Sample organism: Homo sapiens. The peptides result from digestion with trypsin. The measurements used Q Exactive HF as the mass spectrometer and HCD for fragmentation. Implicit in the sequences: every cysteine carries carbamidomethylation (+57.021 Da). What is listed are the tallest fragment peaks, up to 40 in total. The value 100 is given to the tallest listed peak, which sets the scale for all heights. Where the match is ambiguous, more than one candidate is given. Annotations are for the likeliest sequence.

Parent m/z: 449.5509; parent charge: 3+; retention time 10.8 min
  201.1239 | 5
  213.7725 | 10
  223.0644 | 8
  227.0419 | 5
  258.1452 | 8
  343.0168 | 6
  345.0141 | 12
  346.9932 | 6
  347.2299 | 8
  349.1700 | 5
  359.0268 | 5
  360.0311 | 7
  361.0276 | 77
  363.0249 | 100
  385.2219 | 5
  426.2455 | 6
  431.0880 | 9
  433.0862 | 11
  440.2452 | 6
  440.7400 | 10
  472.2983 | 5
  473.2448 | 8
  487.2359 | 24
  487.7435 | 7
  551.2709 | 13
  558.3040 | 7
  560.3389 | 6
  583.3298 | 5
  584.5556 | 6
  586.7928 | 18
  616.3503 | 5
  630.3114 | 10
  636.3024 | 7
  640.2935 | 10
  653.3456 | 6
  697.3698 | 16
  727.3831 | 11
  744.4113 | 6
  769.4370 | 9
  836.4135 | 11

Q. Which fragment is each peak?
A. [(487.2359, "y7^2"), (551.2709, "y9^2"), (586.7928, "y10^2"), (630.3114, "y11^2"), (636.3024, "y5"), (836.4135, "y6")]

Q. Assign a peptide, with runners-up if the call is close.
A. SSAGAHK[+72.0211]TDCLK
Match confidence: 85%

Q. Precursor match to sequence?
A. The error is +0.9 ppm, given a calculated m/z of 449.5505.

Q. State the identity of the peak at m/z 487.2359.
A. The ion y7^2 accounts for m/z 487.2359: the last 7 residues (HKTDCLK), charge 2+.

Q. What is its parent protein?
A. Probable JmjC domain-containing histone demethylation protein 2C (JMJD1C, Q15652), residues 1333 to 1344.